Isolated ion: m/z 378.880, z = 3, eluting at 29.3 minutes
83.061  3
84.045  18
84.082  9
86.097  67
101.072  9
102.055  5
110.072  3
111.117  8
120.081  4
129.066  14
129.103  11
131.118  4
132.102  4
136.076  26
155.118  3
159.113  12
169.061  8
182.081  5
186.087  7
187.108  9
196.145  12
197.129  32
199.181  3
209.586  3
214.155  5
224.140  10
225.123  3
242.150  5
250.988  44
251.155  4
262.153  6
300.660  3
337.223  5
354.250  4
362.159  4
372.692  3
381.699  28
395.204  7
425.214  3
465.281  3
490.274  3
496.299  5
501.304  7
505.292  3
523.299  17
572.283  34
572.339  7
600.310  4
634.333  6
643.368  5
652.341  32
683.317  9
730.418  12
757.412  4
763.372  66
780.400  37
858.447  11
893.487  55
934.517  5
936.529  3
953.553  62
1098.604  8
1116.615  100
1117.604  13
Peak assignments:
  84.045 imm. E-18
  84.082 imm. K-17
  86.097 imm. L/I
  101.072 a1
  102.055 imm. E
  136.076 imm. Y
  182.081 y1
  214.155 a2
  224.140 b2-18
  225.123 b2-17
  242.150 b2
  262.153 y4^2
  337.223 b3-18
  381.699 y6-18^2
  395.204 y3
  465.281 b4-18
  505.292 y4-18
  523.299 y4
  634.333 y5-18
  652.341 y5
  763.372 y6-17
  780.400 y6
  893.487 y7
  936.529 b8-17
  953.553 b8
Proposed sequence: QIIQEKRGY
Confidence: confident, 99%
Share of listed intensity explained: 53% | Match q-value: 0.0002 | Source protein: Interferon-induced transmembrane protein 1 (IFITM1, P13164) | Position in protein: 117-125 | Taxon: Homo sapiens | Measured neutral mass: 1133.618 Da

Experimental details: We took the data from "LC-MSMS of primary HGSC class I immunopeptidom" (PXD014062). The sample originates from Homo sapiens. Conditions of this sample: material: ovarian tumor tissue; clinical group: high-grade serous ovarian carcinoma; extract: MHC class I immunoprecipitated peptides (W6/32). Keep in mind that nobody digested this sample with a protease before measuring it. Instrument of acquisition: Q Exactive HF.